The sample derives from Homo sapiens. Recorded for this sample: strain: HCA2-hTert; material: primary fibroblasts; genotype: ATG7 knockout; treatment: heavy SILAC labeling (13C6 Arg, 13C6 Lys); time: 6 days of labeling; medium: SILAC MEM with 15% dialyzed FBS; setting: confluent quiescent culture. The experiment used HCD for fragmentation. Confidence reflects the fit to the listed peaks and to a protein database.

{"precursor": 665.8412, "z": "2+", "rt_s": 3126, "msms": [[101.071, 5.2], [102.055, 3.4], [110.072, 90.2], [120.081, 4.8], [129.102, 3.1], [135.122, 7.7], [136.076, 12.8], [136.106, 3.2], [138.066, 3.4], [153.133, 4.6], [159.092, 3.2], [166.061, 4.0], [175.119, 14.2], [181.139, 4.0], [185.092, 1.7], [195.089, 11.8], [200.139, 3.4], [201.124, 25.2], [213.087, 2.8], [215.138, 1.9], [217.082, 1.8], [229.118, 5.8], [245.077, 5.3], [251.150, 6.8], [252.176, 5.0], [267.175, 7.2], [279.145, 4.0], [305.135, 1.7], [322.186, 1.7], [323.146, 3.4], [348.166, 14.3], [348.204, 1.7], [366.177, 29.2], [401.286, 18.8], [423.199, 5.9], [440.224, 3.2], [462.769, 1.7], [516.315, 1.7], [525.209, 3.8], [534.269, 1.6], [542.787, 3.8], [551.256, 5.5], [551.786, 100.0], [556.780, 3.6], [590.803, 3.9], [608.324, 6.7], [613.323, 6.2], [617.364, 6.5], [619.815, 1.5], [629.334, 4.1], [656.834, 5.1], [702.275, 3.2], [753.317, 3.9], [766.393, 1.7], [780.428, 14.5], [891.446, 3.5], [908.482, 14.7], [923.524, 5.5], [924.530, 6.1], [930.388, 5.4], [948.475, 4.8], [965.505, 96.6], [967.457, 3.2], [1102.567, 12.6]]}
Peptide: DIHGQYTDLLR
Assignment confidence: confident, 99%
Alternatives: -
PTMs: none
Elemental formula: C58H91N17O19
Calculated monoisotopic mass: 1329.6677 Da
Precursor mass error: +0.1 ppm
Explained intensity: 80%
Source protein: Serine/threonine-protein phosphatase PP1-beta catalytic subunit (PPP1CB, P62140)
Position in protein: 63-73
Neutral mass: 1329.668 Da
Peak labels: y(9)++ (551.79), y(8)+ (965.51), H immonium (110.07), b(3)+ (366.18), a(2)+ (201.12), y(3)+ (401.29), y(7)+ (908.48), y(6)+ (780.43), b(3)-H2O+ (348.17), y(1)+ (175.12), Y immonium (136.08), y(9)+ (1102.57), internal HG (195.09), internal IH (251.15), y(10)++ (608.32), y(5)+ (617.36), b(4)+ (423.20), b(2)+ (229.12), b(5)+ (551.26), b(8)+ (930.39), Q immonium (101.07), precursor-H2O++ (656.83), y(8)-NH3+ (948.48), y(9)-H2O++ (542.79), y(7)-NH3+ (891.45), internal HGQ (323.15), internal TD (217.08), y(4)+ (516.32)